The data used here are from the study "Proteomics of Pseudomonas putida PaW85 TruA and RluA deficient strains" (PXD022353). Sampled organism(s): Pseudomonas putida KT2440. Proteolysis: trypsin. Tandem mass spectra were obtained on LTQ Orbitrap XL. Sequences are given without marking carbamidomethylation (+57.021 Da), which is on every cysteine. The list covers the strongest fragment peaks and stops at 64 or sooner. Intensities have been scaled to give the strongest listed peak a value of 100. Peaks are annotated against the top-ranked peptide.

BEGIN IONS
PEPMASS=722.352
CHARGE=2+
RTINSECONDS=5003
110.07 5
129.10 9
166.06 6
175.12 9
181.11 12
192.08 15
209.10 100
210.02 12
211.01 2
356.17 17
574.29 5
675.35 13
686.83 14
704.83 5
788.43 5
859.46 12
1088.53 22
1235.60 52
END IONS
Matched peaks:
mz,ion
175.12,y1 +R
574.29,y5
675.35,y6 +T
788.43,y7 +L
859.46,y8 +A
1088.53,y10 +ND
1235.60,y11 +F
686.83,y12++ +H
209.10,b2 +AH
356.17,b3 +F
181.11,a2
110.07,imm(H)
Likeliest peptide: AHFNDALTAAQER
Confidence: firm
Also possible: none
Elemental formula: C61H94N20O21; Calculated mass: 1442.6902 Da; Backbone bonds with an ion: 8 of 12; Protein match: DUF2059 domain-containing protein (PP_5160, Q88CM0); Measured neutral mass: 1442.689 Da; Order taken from the database: N4-D5, A9-E12